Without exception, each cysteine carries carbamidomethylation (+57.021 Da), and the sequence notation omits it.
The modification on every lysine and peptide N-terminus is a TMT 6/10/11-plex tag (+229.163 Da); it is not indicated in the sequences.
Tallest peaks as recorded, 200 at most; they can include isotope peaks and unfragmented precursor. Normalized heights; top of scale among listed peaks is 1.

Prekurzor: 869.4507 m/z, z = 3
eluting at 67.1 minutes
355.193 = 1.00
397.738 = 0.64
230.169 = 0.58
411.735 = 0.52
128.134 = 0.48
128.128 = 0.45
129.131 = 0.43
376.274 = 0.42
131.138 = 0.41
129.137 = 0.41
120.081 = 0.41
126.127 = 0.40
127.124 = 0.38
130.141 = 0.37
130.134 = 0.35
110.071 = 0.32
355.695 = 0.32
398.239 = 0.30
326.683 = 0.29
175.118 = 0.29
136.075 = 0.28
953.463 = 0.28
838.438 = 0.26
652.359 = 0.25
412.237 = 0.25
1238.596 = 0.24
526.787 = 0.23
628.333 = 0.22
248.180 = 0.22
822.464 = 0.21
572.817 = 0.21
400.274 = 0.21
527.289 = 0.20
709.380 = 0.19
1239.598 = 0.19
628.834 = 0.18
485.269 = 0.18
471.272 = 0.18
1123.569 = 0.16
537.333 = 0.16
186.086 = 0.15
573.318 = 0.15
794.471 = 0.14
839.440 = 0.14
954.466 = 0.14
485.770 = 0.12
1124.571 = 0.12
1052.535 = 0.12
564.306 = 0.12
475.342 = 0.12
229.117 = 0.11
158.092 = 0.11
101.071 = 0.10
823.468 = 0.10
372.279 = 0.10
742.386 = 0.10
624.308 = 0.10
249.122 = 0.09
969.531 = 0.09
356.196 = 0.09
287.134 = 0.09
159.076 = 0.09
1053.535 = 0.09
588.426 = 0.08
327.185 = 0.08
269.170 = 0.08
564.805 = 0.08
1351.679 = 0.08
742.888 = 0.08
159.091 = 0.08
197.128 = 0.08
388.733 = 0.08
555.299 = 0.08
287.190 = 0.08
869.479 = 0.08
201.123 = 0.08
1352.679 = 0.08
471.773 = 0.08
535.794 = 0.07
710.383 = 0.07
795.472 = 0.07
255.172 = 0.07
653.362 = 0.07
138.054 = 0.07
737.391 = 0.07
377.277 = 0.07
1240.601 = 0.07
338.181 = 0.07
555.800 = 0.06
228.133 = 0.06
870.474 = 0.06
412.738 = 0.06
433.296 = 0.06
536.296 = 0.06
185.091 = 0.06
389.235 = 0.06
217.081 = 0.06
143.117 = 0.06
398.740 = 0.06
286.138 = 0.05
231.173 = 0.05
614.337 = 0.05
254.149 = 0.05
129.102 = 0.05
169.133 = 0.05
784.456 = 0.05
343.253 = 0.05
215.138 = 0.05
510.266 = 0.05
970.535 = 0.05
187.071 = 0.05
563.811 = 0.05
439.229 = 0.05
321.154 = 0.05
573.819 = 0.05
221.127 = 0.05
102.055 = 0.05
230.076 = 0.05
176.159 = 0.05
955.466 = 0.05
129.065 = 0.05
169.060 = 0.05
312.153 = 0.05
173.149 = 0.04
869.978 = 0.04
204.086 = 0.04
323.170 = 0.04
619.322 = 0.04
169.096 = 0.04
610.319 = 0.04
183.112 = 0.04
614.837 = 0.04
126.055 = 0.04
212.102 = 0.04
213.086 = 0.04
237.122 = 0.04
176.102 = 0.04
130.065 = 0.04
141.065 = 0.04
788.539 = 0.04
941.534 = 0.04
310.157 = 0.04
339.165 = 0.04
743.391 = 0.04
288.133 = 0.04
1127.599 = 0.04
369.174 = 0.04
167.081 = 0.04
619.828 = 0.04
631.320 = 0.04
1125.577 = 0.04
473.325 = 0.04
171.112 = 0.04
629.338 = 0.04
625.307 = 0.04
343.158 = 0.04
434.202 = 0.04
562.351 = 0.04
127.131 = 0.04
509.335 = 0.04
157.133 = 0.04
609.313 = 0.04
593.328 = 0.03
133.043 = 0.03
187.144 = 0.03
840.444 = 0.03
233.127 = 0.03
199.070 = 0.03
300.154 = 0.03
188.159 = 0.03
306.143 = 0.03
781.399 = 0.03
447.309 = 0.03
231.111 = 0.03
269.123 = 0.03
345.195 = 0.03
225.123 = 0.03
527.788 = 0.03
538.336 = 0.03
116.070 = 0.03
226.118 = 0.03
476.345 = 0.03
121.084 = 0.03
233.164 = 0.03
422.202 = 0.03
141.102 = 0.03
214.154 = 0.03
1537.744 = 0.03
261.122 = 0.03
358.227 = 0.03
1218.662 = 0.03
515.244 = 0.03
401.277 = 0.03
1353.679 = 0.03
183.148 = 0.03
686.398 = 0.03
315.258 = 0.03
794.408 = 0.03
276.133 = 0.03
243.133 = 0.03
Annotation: 175.118 y1 +R | 338.181 y2 +Y | 439.229 y3 +T | 510.266 y4 +A | 624.308 y5 +N | 737.391 y6 +L | 838.438 y7 +T | 953.463 y8 +D | 1052.535 y9 +V | 1123.569 y10 +A | 1238.596 y11 +D | 1351.679 y12 +I | 287.190 b1 +G | 400.274 b2 +I | 537.333 b3 +H | 269.170 b3 2+ | 652.359 b4 +D | 326.683 b4 2+ | 709.380 b5 +G | 355.193 b5 2+ | 822.464 b6 +L | 411.735 b6 2+ | 969.531 b7 +F | 485.269 b7 2+ | 535.794 b8 2+ +T | 1127.599 b9 +G | 564.306 b9 2+ | 628.333 b10 2+ +Q | 742.386 b12 2+ +ID | 158.092 y1-NH3 | 321.154 y2-NH3 | 422.202 y3-NH3 | 526.787 b8-H2O 2+ | 555.299 b9-H2O 2+ | 619.322 b10-H2O 2+ | 372.279 a2 | 509.335 a3 | 794.471 a6 | 941.534 a7 | 141.065 int(TG-H2O) | 143.117 int(GL-CO) | 159.076 int(TG) | 171.112 int(GL) | 186.086 int(GQ) | 187.071 int(DA) | 187.144 int(TL-CO) | 197.128 int(TL-H2O) | 199.070 int(DT-H2O) | 201.123 int(ID-CO) | 215.138 int(TL) | 217.081 int(DT) | 221.127 int(FT-CO) | 228.133 int(LN) | 229.117 int(ID) | 231.111 int(FT-H2O) | 249.122 int(FT) | 269.123 int(TGQ-H2O) | 286.138 int(DGL) | 287.134 int(TGQ) | 288.133 int(FTG-H2O) | 300.154 int(IDA) | 306.143 int(FTG) | 434.202 int(FTGQ) | 101.071 Q immonium | 110.071 H immonium | 120.081 F immonium | 136.075 Y immonium | 230.169 cleaved tag | 126.127 tag reporter | 127.124 tag reporter | 127.131 tag reporter | 128.128 tag reporter | 128.134 tag reporter | 129.131 tag reporter | 129.137 tag reporter | 130.134 tag reporter | 130.141 tag reporter | 131.138 tag reporter | 121.084 F immonium M+1 | 231.173 cleaved tag M+1 | 327.185 b4 2+ M+1 | 355.695 b5 2+ M+1 | 356.196 b5 2+ M+2 | 401.277 b2 M+1 | 412.237 b6 2+ M+1 | 412.738 b6 2+ M+2 | 485.770 b7 2+ M+1 | 527.289 b8-H2O 2+ M+1 | 527.788 b8-H2O 2+ M+2 | 536.296 b8 2+ M+1 | 538.336 b3 M+1 | 555.800 b9-H2O 2+ M+1 | 564.805 b9 2+ M+1 | 619.828 b10-H2O 2+ M+1 | 625.307 y5 M+1 | 628.834 b10 2+ M+1 | 629.338 b10 2+ M+2 | 653.362 b4 M+1 | 710.383 b5 M+1 | 742.888 b12 2+ M+1 | 743.391 b12 2+ M+2 | 795.472 a6 M+1 | 823.468 b6 M+1 | 839.440 y7 M+1 | 840.444 y7 M+2 | 954.466 y8 M+1 | 955.466 y8 M+2 | 970.535 b7 M+1 | 1053.535 y9 M+1 | 1124.571 y10 M+1 | 1125.577 y10 M+2 | 1239.598 y11 M+1 | 1240.601 y11 M+2 | 1352.679 y12 M+1 | 1353.679 y12 M+2
Call: GIHDGLFTGQIDAVDTLNATYR, very strong, 99%
Mass error: -1.4 ppm
Share of listed intensity explained: 75%
From protein: Protein lin-9 homolog (Lin9, Q8C735)
Position in protein: 232-253
Protein's organism: Mus musculus
Observed mass: 2605.330 Da
Residues the ladder does not order: none

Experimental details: Sample species: Mus musculus. The sample: material: CD4+ T cell blasts; extract: streptavidin affinity purification; mixed: p110δ-AviTag vs control pull-down, unstimulated vs TCR-stimulated. Protease for the digest: trypsin. MS2 spectra: HCD, acquired on Q Exactive Plus.